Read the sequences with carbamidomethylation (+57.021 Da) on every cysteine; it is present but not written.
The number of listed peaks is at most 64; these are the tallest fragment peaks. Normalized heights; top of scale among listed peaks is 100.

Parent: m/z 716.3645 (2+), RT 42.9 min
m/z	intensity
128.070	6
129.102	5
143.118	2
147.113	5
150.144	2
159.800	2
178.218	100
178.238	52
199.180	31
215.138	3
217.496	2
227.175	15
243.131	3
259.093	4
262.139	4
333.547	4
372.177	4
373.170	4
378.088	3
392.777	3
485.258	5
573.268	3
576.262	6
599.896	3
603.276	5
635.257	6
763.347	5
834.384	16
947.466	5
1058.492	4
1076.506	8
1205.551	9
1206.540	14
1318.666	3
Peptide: ILEEIAKEDEDK
Confidence: confident
PTMs: none | Elemental formula: C61H102N14O25 | Calculated mass: 1430.7141 Da | Precursor mass error: +0.3 ppm | Matched intensity: 38% | Backbone bonds with an ion: 8 of 11 | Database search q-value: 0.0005 | Precursor neutral mass: 1430.714 Da | Cleavage: one end was not made by the enzyme
Peak annotations:
- 129.102: y1-H2O
- 147.113: y1
- 199.180: a2
- 227.175: b2
- 262.139: y2
- 372.177: int. LEE
- 373.170: y3-H2O
- 485.258: b4
- 603.276: y10++
- 635.257: y5
- 763.347: y6
- 834.384: y7
- 947.466: y8
- 1058.492: y9-H2O
- 1076.506: y9
- 1205.551: y10

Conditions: The sample was prepared from Arabidopsis thaliana. Sample conditions: strain: Col-0; method: IP-MS, 140 min gradient, Orbitrap. Peptides were generated by digestion with trypsin. Method used for fragmentation: HCD.